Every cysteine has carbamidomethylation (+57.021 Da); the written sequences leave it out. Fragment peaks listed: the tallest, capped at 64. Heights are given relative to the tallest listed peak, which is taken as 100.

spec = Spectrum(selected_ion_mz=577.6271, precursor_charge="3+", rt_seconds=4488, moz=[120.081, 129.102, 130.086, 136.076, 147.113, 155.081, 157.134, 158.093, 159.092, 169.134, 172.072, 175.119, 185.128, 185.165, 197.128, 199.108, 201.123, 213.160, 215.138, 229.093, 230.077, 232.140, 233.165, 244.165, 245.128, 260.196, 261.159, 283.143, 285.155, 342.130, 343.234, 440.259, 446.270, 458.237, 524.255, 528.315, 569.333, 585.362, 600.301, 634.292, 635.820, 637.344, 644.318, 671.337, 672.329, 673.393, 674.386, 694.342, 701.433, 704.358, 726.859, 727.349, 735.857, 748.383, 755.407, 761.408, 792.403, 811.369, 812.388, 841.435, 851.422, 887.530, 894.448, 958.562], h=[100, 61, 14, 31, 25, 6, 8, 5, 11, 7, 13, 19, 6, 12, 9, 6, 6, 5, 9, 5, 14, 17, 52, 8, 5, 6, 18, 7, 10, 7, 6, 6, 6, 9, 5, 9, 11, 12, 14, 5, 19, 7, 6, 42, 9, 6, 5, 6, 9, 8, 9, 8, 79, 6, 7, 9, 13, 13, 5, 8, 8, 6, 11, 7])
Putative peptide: FLEAAGVNREWPEGR
Est. probability: 0.99
Chemical formula: C77H115N23O23; Calculated mass: 1729.8536 Da; Mass error: +3.4 ppm; Backbone bonds with an ion: 9 of 14; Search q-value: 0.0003; Order not fixed by the main ion series: G6-E10, P12-E13
Interpreted peaks:
m/z 175.12: y(1)
m/z 232.14: y(2)
m/z 458.24: y(4)
m/z 644.32: y(5)
m/z 600.30: y(10)^2
m/z 635.82: y(11)^2
m/z 671.34: y(12)^2
m/z 735.86: y(13)^2
m/z 792.40: y(14)^2
m/z 261.16: b(2)
m/z 158.09: y(1)-NH3
m/z 726.86: y(13)-H2O^2
m/z 727.35: y(13)-NH3^2
m/z 233.17: a(2)
m/z 120.08: imm F
m/z 159.09: imm W

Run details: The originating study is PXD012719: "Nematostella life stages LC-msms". This one is from Nematostella vectensis. Proteolysis: trypsin. Tandem mass spectra were obtained on Q Exactive by means of HCD fragmentation.